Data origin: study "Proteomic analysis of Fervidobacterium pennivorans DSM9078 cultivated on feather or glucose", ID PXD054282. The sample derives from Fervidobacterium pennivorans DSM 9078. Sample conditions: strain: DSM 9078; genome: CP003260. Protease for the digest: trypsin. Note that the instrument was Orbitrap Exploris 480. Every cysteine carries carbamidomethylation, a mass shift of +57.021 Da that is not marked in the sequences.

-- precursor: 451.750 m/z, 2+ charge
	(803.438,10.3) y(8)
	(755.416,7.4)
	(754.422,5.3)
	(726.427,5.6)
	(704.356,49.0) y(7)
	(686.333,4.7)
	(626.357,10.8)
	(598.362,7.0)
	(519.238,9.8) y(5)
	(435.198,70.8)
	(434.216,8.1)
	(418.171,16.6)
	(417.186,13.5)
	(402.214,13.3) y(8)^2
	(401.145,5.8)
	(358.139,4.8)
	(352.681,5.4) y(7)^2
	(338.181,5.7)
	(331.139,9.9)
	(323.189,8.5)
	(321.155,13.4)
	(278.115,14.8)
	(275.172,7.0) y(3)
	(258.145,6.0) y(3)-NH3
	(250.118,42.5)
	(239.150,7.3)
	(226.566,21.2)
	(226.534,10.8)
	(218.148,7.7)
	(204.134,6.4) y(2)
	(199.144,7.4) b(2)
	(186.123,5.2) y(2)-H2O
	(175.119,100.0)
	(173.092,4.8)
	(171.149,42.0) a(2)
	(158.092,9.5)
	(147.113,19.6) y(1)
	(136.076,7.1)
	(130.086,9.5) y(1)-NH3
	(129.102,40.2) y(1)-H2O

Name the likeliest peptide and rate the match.
VVGKDEAGK (prob. 99%)